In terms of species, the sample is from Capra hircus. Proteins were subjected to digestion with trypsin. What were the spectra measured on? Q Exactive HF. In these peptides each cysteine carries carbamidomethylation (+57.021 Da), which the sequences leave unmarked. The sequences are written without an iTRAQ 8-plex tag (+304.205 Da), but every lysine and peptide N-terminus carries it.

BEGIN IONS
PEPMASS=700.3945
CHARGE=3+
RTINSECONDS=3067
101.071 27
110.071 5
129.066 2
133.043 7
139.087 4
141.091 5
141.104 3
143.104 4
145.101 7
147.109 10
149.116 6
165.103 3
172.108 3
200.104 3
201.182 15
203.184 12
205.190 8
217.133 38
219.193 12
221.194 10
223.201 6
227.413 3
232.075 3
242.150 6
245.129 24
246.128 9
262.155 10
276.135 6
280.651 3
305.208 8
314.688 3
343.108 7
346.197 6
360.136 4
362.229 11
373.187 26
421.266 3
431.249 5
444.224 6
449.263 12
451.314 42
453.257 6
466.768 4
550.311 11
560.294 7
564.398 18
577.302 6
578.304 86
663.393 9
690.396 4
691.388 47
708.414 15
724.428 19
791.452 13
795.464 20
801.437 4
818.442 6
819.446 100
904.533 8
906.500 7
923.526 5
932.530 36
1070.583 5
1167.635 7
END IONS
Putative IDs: {"GSELQLPFQACLK": "firm"}
Molecular formula: C80[13C]14H155N23[15N]2O26S
Intensity explained: 75%
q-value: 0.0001
Observed mass: 2098.162 Da
Fragment matches: immonium Q 101.071; immonium C(cam) 133.043; int PF-CO 217.133; int AC 232.075; int LQ 242.150; int PF 245.129; whole tag 305.208; b1 362.229; int PFQ 373.187; a2 421.266; b2-H2O 431.249; int PFQA 444.224; b2 449.263; y1 451.314; a3 550.311; b3-H2O 560.294; y2 564.398; b3 578.304; a4 663.393; b4 691.388; y3 724.428; a5 791.452; y4 795.464; b5-H2O 801.437; b5 819.446; a6 904.533; y5-NH3 906.500; y5 923.526; b6 932.530; y6 1070.583; y7 1167.635